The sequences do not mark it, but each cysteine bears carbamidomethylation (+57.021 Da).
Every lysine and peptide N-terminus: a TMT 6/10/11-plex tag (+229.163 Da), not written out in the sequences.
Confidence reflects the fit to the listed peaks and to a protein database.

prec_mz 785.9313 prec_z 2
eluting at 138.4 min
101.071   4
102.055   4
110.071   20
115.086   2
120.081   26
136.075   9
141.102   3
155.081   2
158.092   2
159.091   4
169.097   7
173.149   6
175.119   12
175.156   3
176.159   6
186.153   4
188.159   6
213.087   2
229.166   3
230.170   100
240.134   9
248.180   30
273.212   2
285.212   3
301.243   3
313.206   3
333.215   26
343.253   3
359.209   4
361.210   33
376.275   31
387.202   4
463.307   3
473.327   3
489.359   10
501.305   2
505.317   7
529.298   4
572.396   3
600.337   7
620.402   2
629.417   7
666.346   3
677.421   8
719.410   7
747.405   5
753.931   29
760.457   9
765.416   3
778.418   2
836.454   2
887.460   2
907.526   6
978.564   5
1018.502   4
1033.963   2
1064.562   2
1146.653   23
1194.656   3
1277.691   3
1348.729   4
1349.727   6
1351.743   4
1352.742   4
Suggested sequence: MPAAFM[Oxidation]GMLK (prob. 99%)
Monoisotopic mass: 1569.8487 Da; Explained intensity: 63%; Backbone bonds with an ion: 8 of 9; From protein: Prostaglandin reductase 1 (Ptgr1, Q91YR9); Protein positions: 309-318
Peak identities: 230.170 tag ion, 361.210 b1, 376.275 y1, 753.931 precursor-CH4SO^2, 120.081 imm(F), 333.215 a1, 1146.653 y9-CH4SO, 489.359 y2, 240.134 internal-PAA, 760.457 y5-CH4SO, 677.421 y4, 719.410 a5, 600.337 b4, 907.526 y6-CH4SO, 747.405 b5, 978.564 y7-CH4SO, 529.298 b3, 1018.502 b8-CH4SO, 387.202 internal-PAAF, 501.305 a3, 620.402 y3, 887.460 b7-CH4SO

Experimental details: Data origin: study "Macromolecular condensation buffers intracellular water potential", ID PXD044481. Source species: Mus musculus. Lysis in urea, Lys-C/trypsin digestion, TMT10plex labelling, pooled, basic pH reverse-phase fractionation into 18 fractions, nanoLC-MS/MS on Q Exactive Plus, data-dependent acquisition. Recorded for this sample: material: primary lung fibroblasts; tmt channels: control, hypoosmotic, hyperosmotic, low temperature, high temperature (duplicates) mixed in one run. Digested with trypsin. Peptide fragmentation: HCD.